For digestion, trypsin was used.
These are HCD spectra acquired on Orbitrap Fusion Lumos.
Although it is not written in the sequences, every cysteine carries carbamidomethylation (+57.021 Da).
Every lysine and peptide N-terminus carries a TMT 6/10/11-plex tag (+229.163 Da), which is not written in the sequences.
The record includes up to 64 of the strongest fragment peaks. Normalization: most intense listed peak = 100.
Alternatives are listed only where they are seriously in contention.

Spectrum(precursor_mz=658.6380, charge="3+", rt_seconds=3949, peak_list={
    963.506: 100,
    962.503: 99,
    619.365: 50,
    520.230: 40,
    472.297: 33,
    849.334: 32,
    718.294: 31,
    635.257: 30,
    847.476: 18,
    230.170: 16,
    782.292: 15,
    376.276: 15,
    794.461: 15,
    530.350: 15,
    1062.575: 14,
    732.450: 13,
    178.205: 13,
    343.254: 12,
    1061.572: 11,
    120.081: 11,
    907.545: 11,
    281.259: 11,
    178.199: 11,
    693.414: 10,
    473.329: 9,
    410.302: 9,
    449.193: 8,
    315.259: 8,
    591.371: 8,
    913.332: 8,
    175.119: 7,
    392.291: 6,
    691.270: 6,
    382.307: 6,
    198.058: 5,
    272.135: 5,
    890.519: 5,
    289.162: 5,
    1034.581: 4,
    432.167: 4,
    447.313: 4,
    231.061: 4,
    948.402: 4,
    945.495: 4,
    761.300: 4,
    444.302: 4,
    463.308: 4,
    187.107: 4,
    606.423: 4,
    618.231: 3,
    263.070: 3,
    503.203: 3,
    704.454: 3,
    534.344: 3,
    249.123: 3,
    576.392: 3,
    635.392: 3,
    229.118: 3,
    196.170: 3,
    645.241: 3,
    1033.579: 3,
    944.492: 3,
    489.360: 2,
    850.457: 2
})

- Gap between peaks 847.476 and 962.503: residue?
  The interval measures 115.027 and matches aspartate (D), residue mass 115.027.

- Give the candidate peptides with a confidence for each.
  IEFLDDVMM(+15.99)DACNR (95%)

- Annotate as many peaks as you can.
  175.119 y1 | 289.162 y2 | 449.193 y3 | 520.230 y4 | 635.257 y5 | 782.292 y6 | 913.332 y7 | 343.254 b1 | 472.297 b2 | 619.365 b3 | 732.450 b4 | 847.476 b5 | 962.503 b6 | 1061.572 b7 | 272.135 y2-NH3 | 432.167 y3-NH3 | 503.203 y4-NH3 | 618.231 y5-NH3 | 718.294 y6-CH4SO | 849.334 y7-CH4SO | 948.402 y8-CH4SO | 944.492 b6-H2O | 315.259 a1 | 444.302 a2 | 591.371 a3 | 704.454 a4 | 1033.579 a7 | 229.118 internal-LD | 231.061 internal-DD | 263.070 internal-M(+15.99)D | 120.081 F immonium | 230.170 tag ion | 963.506 b6 13C | 1062.575 b7 13C

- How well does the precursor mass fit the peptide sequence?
  Against the calculated m/z of 658.6371, the error is +1.3 ppm.

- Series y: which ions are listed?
  y1, y2, y3, y4, y5, y6 and y7.

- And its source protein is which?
  Probable D-lactate dehydrogenase, mitochondrial (Ldhd, Q7TNG8), residues 276 to 289.